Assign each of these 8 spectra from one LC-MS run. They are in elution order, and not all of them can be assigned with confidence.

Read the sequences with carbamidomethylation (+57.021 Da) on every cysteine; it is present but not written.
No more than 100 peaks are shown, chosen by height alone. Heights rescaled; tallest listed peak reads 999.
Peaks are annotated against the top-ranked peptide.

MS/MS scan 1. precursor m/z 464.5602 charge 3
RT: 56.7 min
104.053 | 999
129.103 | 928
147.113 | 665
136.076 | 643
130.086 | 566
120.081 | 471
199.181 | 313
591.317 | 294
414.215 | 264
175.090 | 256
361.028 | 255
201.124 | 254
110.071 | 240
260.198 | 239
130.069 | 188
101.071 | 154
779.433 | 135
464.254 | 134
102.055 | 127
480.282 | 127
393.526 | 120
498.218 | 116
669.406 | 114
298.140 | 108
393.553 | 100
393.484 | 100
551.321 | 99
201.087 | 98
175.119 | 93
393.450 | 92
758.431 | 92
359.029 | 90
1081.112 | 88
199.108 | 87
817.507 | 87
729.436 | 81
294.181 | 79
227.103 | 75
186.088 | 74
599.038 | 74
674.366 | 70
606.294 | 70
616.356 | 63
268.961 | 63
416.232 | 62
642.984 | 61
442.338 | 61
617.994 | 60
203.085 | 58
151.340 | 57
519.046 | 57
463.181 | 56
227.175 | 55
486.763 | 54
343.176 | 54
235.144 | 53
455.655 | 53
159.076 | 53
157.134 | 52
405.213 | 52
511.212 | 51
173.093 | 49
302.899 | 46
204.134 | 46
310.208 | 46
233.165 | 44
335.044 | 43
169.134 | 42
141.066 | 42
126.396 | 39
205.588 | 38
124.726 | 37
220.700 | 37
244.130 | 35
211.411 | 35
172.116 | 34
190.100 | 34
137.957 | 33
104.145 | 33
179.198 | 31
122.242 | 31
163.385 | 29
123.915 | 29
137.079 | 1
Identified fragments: none
Candidate: none found

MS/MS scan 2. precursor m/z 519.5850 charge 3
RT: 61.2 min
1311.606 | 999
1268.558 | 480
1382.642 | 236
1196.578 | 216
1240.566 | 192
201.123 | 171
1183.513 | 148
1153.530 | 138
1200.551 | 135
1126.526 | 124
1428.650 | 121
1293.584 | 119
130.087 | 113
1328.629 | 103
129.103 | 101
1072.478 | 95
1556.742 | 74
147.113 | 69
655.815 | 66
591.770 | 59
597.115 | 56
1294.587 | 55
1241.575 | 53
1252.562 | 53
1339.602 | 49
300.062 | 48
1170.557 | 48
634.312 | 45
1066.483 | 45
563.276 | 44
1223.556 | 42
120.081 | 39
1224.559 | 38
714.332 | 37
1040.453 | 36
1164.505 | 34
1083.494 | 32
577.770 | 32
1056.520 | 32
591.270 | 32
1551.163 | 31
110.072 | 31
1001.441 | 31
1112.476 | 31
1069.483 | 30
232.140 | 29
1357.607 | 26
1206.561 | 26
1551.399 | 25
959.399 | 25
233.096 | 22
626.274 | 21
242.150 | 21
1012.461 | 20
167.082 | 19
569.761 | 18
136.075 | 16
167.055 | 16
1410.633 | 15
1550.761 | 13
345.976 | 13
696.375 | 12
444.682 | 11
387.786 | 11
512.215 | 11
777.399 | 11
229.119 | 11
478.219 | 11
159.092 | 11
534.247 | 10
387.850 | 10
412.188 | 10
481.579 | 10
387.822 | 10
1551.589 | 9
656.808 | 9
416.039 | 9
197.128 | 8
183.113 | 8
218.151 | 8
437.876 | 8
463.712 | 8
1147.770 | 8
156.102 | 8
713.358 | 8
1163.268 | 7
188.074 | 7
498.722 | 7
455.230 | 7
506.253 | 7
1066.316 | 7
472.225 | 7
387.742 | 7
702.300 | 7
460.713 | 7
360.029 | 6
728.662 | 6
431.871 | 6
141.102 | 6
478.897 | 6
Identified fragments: none
Candidate: not identified

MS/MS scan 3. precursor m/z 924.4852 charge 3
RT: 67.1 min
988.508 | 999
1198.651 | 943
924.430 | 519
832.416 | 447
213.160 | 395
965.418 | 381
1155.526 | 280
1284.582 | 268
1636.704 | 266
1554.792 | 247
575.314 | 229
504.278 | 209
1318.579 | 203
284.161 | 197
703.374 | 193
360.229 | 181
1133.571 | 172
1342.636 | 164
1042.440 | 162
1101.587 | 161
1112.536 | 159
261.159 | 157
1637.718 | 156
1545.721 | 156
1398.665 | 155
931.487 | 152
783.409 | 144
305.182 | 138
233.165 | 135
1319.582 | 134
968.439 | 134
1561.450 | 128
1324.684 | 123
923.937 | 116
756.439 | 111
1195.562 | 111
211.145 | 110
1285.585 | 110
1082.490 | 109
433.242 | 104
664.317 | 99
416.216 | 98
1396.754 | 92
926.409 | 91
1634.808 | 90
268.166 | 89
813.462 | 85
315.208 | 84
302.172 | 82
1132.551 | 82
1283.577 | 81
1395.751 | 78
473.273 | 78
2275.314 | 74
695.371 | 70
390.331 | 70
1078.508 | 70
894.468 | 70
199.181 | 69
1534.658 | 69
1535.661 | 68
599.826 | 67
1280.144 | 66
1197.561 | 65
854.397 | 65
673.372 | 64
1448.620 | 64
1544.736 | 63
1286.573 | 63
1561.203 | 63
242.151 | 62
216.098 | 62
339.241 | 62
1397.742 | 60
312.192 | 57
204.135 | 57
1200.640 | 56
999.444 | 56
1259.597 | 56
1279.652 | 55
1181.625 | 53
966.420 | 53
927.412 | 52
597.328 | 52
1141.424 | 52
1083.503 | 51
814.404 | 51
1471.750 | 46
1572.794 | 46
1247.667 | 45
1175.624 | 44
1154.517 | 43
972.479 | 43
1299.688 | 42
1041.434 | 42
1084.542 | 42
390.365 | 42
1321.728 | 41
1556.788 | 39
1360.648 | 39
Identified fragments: none
Candidate: unknown
A peptide near this m/z would explain some peaks: VLFLNNAINHGMFTPIGVEQAAQTGK/3 at m/z 924.16, with y2 204.135, b2 213.160, y3 305.182, b3 360.229, y4 433.242, y5 504.278, y6 575.314, y7 703.374, y8 832.416, y9 931.487, y10 988.508, y11 1101.587, y13 1299.688, b12 1324.684, b13 1471.750, b14 1572.794

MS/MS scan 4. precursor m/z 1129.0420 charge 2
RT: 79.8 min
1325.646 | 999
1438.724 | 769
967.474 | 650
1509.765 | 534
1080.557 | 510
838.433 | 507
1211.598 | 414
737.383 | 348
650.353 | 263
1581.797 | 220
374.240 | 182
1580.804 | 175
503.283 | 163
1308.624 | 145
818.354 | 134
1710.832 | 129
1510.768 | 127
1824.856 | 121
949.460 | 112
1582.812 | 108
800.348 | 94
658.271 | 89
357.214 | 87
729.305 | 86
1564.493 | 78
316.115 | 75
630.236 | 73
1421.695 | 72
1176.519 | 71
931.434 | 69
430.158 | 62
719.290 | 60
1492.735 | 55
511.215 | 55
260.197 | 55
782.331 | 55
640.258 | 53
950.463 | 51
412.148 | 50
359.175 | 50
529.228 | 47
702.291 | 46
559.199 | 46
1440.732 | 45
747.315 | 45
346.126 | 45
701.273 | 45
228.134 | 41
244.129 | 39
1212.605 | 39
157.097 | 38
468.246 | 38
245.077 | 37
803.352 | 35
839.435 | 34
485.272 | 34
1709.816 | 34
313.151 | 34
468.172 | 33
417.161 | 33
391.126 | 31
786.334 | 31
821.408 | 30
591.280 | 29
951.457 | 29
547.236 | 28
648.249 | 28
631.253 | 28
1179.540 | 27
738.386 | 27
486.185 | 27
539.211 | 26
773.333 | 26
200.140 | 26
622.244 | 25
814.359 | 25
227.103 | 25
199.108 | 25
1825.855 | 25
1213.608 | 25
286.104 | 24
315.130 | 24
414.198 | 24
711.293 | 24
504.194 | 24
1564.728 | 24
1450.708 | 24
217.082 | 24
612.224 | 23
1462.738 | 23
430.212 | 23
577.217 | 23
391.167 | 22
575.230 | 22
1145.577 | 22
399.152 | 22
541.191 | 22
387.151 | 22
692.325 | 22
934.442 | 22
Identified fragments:
260.197	y2
374.240	y3
503.283	y4
650.353	y5
737.383	y6
430.212	b3
357.214	y3-NH3
485.272	y4-H2O
800.348	b7-NH3
738.386	y6 iso1
Candidate: [+42.0106]-VKCSWGGTMTLQESFENIK
Reliability: low, 50%
Also possible: n/a

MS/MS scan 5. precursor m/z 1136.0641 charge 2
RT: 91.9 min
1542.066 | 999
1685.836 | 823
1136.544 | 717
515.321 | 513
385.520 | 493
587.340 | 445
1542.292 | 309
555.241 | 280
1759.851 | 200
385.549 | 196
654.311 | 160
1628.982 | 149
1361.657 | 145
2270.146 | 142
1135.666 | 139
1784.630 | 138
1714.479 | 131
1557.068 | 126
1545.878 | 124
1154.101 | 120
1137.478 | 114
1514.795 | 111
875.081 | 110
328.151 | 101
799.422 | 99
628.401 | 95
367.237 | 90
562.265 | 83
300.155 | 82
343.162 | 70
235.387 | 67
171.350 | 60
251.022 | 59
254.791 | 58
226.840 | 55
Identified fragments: none
Candidate: no confident match

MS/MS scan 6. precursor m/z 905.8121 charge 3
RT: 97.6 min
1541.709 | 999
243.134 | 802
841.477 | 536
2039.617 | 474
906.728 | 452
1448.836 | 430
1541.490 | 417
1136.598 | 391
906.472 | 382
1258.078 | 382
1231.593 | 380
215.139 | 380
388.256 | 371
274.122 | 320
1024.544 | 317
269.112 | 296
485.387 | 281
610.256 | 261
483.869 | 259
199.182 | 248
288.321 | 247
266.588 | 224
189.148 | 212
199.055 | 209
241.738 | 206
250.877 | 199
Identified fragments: none
Candidate: not identified

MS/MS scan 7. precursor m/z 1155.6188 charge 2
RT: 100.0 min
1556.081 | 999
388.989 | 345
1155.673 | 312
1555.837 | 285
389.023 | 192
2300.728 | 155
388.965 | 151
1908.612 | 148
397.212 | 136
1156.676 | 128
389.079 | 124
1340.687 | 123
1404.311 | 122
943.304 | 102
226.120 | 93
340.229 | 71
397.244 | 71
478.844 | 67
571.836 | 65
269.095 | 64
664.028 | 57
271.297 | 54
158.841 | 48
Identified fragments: none
Candidate: unidentified

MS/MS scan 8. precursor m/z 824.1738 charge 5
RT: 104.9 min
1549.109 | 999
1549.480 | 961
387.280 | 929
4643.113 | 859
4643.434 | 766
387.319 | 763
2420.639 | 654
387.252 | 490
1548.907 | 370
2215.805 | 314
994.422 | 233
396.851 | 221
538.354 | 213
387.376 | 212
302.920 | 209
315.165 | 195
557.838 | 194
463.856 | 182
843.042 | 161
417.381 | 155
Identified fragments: none
Candidate: none found

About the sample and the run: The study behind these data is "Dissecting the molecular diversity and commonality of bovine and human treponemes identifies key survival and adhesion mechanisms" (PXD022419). The sample: organism: Treponema phagedenis; material: cell pellet. Proteolysis: trypsin. These spectra were measured on Q Exactive.